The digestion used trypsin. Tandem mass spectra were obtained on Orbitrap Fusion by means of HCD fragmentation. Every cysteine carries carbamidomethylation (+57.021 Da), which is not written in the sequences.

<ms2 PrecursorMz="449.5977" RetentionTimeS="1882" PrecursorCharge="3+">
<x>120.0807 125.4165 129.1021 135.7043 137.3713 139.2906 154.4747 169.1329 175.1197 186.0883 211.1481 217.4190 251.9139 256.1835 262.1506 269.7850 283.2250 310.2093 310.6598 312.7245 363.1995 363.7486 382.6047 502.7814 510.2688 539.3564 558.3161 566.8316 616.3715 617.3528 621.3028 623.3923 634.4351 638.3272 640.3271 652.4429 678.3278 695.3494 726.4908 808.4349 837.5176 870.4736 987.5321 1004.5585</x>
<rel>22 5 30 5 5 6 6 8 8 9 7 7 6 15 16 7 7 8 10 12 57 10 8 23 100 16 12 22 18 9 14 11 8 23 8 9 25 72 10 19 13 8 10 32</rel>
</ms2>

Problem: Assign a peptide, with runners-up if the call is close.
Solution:
- LTKPVLGQFTSR (99%)

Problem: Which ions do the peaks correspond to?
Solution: 120.0807 immonium F; 175.1197 y1; 186.0883 int. GQ; 262.1506 y2; 310.6598 y5-H2O++; 363.1995 y3; 502.7814 y9++; 510.2688 y4; 539.3564 b5; 558.3161 y10-NH3++; 566.8316 y10++; 617.3528 y11++; 621.3028 y5-NH3; 634.4351 b6-H2O; 638.3272 y5; 652.4429 b6; 678.3278 y6-NH3; 695.3494 y6; 808.4349 y7; 837.5176 b8; 987.5321 y9-NH3; 1004.5585 y9

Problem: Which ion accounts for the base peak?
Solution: m/z 510.2688 is y4: the last 4 residues (FTSR), charge 1+.

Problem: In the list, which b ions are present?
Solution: b5, b6 and b8.

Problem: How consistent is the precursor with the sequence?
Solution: Theoretical m/z = 449.5979, thus error = -0.4 ppm.

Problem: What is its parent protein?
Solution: Large ribosomal subunit protein uL3 (rplC, A0A0D8FYR0), residues 62 to 73.